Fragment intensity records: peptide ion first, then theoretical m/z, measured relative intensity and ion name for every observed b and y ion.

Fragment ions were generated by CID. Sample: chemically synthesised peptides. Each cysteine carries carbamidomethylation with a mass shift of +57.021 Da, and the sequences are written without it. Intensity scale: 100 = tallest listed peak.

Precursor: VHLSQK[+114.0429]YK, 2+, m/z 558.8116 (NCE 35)
219.129; 1 = b4^2
237.135; 60 = b2
310.176; 6 = y2
350.219; 43 = b3
437.251; 6 = b4
485.759; 2 = b7^2
509.277; 67 = y7^2
552.314; 6 = y3
680.373; 7 = y4
767.405; 58 = y5
807.447; 7 = b6
880.489; 100 = y6
970.510; 12 = b7

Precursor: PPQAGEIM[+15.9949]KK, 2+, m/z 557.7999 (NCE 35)
195.113; 3 = b2
275.208; 4 = y2
323.171; 7 = b3
361.199; 1 = y6^2
394.208; 6 = b4
422.243; 3 = y3
451.230; 12 = b5
460.747; 10 = y8^2
484.747; 4 = b9^2
509.273; 100 = y9^2
535.327; 34 = y4
580.273; 13 = b6
664.370; 2 = y5
693.357; 13 = b7
721.391; 9 = y6
792.428; 14 = y7
840.392; 21 = b8
920.487; 6 = y8
968.487; 34 = b9
1017.540; 5 = y9

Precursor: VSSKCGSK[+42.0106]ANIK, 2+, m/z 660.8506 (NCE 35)
260.197; 3 = y2
374.240; 8 = y3
402.235; 5 = b4
445.277; 12 = y4
460.237; 3 = y8^2
474.234; 2 = b9^2
524.284; 20 = y9^2
531.256; 7 = b10^2
562.265; 17 = b5
567.800; 65 = y10^2
587.798; 13 = b11^2
611.316; 47 = y11^2
615.382; 17 = y5
619.287; 6 = b6
702.414; 8 = y6
706.319; 4 = b7
759.436; 47 = y7
876.424; 8 = b8
919.467; 100 = y8
947.461; 7 = b9
1047.562; 5 = y9
1061.504; 8 = b10
1134.594; 6 = y10
1174.589; 13 = b11

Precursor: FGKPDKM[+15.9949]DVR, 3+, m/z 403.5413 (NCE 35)
175.119; 5 = y1
205.097; 3 = b2
268.628; 5 = y4^2
274.187; 100 = y2
333.192; 21 = b3
337.187; 10 = b6^2
389.214; 10 = y3
390.189; 2 = y6^2
430.245; 1 = b4
438.716; 34 = y7^2
468.218; 75 = b8^2
502.763; 7 = y8^2
517.752; 1 = b9^2
531.274; 38 = y9^2
536.250; 12 = y4
545.272; 12 = b5
673.367; 7 = b6
876.424; 2 = y7

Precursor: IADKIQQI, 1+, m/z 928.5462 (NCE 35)
300.155; 2 = b3
388.219; 3 = y3
428.250; 24 = b4
501.303; 3 = y4
541.334; 62 = b5
629.398; 11 = y5
669.393; 58 = b6
744.425; 28 = y6
797.452; 100 = b7
815.462; 22 = y7

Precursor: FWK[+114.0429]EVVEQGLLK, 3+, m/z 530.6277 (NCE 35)
187.144; 5 = y3^2
260.197; 12 = y2
279.684; 1 = y5^2
288.650; 2 = b3^2
334.155; 27 = b2
344.205; 7 = y6^2
353.171; 4 = b4^2
373.281; 6 = y3
393.740; 47 = y7^2
402.706; 32 = b5^2
430.302; 32 = y4
443.274; 15 = y8^2
452.240; 57 = b6^2
507.795; 9 = y9^2
516.761; 23 = b7^2
558.361; 41 = y5
576.293; 4 = b3
580.790; 6 = b8^2
609.301; 8 = b9^2
628.864; 61 = y10^2
665.843; 8 = b10^2
687.404; 100 = y6
705.336; 11 = b4
721.904; 10 = y11^2
722.385; 25 = b11^2
786.472; 39 = y7
804.404; 34 = b5
885.540; 6 = y8
903.472; 11 = b6
1032.515; 2 = b7

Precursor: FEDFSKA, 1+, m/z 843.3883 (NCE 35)
277.118; 21 = b2
305.182; 20 = y3
392.145; 92 = b3
452.250; 45 = y4
539.214; 29 = b4
567.277; 93 = y5
626.246; 100 = b5
696.320; 8 = y6
754.341; 75 = b6

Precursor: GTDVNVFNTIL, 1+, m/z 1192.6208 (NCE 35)
586.283; 8 = b6
607.345; 6 = y5
733.352; 7 = b7
820.456; 2 = y7
847.394; 8 = b8
948.442; 20 = b9
1034.552; 1 = y9
1061.526; 100 = b10
1135.599; 4 = y10

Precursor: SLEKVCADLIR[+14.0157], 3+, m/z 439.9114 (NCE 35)
201.123; 8 = b2
302.219; 2 = y2
359.184; 1 = b6^2
381.202; 1 = y6^2
415.303; 2 = y3
430.737; 2 = y7^2
452.216; 1 = b8^2
494.784; 5 = y8^2
530.330; 3 = y4
559.305; 100 = y9^2
601.367; 2 = y5
615.847; 1 = y10^2

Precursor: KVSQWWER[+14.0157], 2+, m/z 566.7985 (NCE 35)
189.135; 5 = y1
228.171; 4 = b2
315.203; 2 = b3
318.177; 4 = y2
408.214; 1 = b6^2
443.261; 1 = b4
502.751; 2 = y7^2
504.257; 15 = y3
629.341; 3 = b5
690.336; 24 = y4
815.420; 2 = b6
818.394; 12 = y5
905.426; 100 = y6
944.462; 11 = b7
1004.495; 41 = y7